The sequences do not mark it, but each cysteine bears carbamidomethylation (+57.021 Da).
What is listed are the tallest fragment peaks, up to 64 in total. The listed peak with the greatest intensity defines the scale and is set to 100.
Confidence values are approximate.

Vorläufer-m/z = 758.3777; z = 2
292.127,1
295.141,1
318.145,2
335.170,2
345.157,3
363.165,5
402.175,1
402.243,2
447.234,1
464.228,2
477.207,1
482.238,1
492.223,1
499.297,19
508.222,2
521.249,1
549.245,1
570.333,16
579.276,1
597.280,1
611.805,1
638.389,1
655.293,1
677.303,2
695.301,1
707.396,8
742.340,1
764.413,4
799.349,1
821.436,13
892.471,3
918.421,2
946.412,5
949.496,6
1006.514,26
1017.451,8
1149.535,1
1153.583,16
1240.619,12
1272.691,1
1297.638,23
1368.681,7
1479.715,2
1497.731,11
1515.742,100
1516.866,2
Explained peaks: 402.243 is y4; 499.297 is y5 +P; 570.333 is y6 +A; 707.396 is y7 +H; 764.413 is y8 +G; 821.436 is y9 +G; 892.471 is y10 +A; 949.496 is y11 +G; 1006.514 is y12 +G; 1153.583 is y13 +F; 1240.619 is y14 +S; 1297.638 is y15 +G; 1368.681 is y16 +A; 363.165 is b4; 946.412 is b11; 1017.451 is b12 +A; 611.805 is y14-H2O++; 345.157 is b4-H2O; 492.223 is b5-H2O; 549.245 is b6-H2O; 677.303 is b8-H2O; 335.170 is a4; 918.421 is a11; 1515.742 is precursor; 292.127 is GSF internal
Best hit: FAGSFGGAGGHAPGVAR
Estimated confidence: 0.99
Mods: none | Chemical formula: C67H98N22O19 | Precursor error: +2.0 ppm | Bond coverage: 13 of 16 | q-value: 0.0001 | Taxon: Mus musculus | Observed mass: 1514.741 Da | Specificity: one end was not made by the enzyme

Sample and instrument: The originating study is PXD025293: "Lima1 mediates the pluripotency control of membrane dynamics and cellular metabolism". The sample is from Mus musculus. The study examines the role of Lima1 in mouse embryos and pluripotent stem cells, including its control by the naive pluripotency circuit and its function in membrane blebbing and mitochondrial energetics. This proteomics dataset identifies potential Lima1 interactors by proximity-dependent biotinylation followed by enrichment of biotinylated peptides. The sample: treatment: proximity-dependent biotinylation of Lima1 interactors; extract: anti-biotin antibody enrichment of biotinylated peptides. Digestion of the proteins employed trypsin. Acquisition instrument: timsTOF Pro. The peak lists were processed by MaxQuant, which moves fragments of known charge to their 1+ m/z.